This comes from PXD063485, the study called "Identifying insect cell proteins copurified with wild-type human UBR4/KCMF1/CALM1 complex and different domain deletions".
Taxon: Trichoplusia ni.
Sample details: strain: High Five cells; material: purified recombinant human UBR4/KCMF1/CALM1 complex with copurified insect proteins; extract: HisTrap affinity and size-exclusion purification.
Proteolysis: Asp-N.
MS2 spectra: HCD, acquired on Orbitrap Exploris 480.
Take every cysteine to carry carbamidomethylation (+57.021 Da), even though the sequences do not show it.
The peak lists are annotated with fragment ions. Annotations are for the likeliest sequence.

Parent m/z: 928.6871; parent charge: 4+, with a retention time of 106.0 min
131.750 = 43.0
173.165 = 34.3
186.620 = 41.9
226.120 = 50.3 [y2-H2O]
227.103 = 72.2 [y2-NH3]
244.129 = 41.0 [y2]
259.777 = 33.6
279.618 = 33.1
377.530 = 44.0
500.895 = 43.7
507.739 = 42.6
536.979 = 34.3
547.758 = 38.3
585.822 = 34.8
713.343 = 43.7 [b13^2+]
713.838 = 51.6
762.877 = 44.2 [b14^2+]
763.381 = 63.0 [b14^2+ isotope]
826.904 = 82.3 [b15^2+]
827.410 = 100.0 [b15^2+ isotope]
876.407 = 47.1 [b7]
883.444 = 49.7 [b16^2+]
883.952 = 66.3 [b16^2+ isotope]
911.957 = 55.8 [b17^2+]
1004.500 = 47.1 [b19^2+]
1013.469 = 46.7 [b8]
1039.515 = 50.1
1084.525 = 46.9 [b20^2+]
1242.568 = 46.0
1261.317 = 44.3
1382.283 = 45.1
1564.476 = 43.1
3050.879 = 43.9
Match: MRECISVHVGQAGVQIGNACWELYCLEHGIQP
Certainty: fairly high
Share of listed intensity explained: 53%
Taxon: Trichoplusia ni
Neutral mass: 3710.719 Da